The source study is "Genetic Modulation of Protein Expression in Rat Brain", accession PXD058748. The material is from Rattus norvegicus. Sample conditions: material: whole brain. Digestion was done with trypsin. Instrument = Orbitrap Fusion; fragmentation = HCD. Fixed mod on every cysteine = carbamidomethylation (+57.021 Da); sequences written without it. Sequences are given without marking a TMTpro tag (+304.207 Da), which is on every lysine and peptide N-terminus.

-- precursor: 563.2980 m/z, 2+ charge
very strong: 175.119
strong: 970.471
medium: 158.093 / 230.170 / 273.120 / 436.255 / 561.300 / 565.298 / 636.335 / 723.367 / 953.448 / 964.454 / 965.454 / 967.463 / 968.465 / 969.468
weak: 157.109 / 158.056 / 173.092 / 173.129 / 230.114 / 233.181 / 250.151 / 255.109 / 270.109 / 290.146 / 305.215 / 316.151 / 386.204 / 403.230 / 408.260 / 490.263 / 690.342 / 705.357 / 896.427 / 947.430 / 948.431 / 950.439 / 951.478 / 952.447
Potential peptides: {"MEASIDR": 0.99}
Precursor error: -0.5 ppm
Share of listed intensity explained: 61%
Backbone bonds with an ion: 6 of 6
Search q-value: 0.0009
Protein match: Guanine nucleotide-binding protein subunit gamma (Gng2, A6KKL4)
Location: 21-27
Organism: Rattus norvegicus
Peak labels:
175.119	y1 +R
290.146	y2 +D
403.230	y3 +I
490.263	y4 +S
561.300	y5 +A
690.342	y6 +E
436.255	b1 +M
565.298	b2 +E
636.335	b3 +A
723.367	b4 +S
951.478	b6 +ID
157.109	y1-H2O
158.093	y1-NH3
273.120	y2-NH3
386.204	y3-NH3
705.357	b4-H2O
408.260	a1
316.151	internal-SID
305.215	whole tag